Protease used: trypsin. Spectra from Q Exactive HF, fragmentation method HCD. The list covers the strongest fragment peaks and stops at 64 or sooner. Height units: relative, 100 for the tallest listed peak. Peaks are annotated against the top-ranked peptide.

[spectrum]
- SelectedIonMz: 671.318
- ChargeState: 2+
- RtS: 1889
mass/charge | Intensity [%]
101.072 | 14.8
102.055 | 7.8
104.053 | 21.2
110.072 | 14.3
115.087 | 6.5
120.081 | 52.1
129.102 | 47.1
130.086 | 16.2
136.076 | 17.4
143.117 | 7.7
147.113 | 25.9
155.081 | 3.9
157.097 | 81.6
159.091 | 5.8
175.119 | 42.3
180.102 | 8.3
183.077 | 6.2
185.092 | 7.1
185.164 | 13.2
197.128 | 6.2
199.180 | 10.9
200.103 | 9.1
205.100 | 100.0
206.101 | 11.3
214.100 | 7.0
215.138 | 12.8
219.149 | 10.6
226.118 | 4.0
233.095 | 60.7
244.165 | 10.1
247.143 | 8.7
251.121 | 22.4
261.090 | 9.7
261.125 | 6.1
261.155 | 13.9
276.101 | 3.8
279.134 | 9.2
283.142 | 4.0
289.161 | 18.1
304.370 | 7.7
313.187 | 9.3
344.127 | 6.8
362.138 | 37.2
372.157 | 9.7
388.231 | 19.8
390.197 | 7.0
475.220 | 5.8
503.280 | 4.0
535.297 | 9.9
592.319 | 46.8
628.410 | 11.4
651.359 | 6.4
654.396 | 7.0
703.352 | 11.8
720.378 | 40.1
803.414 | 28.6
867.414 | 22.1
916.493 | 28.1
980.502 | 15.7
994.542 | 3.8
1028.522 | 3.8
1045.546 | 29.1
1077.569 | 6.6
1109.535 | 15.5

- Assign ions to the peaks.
  175.119 (y1 +R) | 289.161 (y2 +N) | 388.231 (y3 +V) | 535.297 (y4 +F) | 592.319 (y5 +G) | 720.378 (y6 +Q) | 867.414 (y7 +M(ox)) | 980.502 (y8 +L) | 1109.535 (y9 +E) | 233.095 (b2 +TM) | 362.138 (b3 +E) | 475.220 (b4 +L) | 703.352 (y6-17) | 803.414 (y7-64) | 916.493 (y8-64) | 1045.546 (y9-64) | 344.127 (b3-18) | 205.100 (a2) | 219.149 (int FV-28) | 247.143 (int FV) | 261.090 (int ME) | 261.125 (int LM(ox)) | 276.101 (int M(ox)Q) | 101.072 (immonium Q) | 102.055 (immonium E) | 104.053 (immonium M) | 120.081 (immonium F)

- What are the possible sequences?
  TMELM(ox)QGFVNR - near certain

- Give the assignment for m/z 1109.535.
  m/z 1109.535 is y9: the last 9 residues (ELMQGFVNR), charge 1+.

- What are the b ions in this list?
  b2, b3 and b4.

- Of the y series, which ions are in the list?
  y1, y2, y3, y4, y5, y6, y7, y8 and y9.

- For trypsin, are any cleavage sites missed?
  No.